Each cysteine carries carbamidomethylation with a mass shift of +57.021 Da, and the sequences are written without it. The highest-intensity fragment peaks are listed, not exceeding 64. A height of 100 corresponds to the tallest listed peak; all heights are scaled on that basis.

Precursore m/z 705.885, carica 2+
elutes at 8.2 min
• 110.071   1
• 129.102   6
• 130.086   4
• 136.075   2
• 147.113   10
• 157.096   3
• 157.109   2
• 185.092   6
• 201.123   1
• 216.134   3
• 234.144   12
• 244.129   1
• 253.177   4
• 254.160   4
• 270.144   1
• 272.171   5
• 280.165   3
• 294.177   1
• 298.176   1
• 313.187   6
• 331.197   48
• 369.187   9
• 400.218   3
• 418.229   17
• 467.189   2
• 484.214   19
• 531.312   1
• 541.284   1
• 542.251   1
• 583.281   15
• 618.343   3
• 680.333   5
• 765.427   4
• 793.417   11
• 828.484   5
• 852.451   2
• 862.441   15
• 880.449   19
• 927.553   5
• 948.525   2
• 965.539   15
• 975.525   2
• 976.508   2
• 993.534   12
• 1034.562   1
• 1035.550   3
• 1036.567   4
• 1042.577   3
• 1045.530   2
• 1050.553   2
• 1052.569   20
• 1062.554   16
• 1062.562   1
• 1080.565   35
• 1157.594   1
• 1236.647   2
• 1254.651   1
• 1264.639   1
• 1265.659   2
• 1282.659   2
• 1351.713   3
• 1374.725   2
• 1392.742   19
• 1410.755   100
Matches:
  RPDDVPLSLSPSK, 99%
Elemental formula: C61H103N17O21
Monoisotopic mass: 1409.7514 Da
Explained intensity: 85%
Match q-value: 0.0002
Order not shown by the fragments: none
Assigned peaks:
* 129.102 = y1-H2O
* 130.086 = y1-NH3
* 147.113 = y1
* 157.096 = internal SP-CO
* 185.092 = internal SP
* 201.123 = internal LS
* 216.134 = y2-H2O
* 234.144 = y2
* 254.160 = b2
* 280.165 = internal PLS-H2O
* 298.176 = internal PLS
* 313.187 = y3-H2O
* 331.197 = y3
* 369.187 = b3
* 400.218 = y4-H2O
* 418.229 = y4
* 467.189 = b4-NH3
* 484.214 = b4
* 531.312 = y5
* 583.281 = b5
* 618.343 = y6
* 680.333 = b6
* 765.427 = a7
* 793.417 = b7
* 828.484 = y8
* 852.451 = a8
* 862.441 = b8-H2O
* 880.449 = b8
* 927.553 = y9
* 965.539 = a9
* 975.525 = b9-H2O
* 976.508 = b9-NH3
* 993.534 = b9
* 1042.577 = y10
* 1052.569 = a10
* 1062.562 = b10-H2O
* 1080.565 = b10
* 1157.594 = y11
* 1236.647 = y12-H2O
* 1254.651 = y12
* 1264.639 = b12
* 1410.755 = precursor

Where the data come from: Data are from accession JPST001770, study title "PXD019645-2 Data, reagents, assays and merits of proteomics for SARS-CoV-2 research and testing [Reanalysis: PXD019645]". Digestion: trypsin. Analysis was carried out on Orbitrap Fusion Lumos.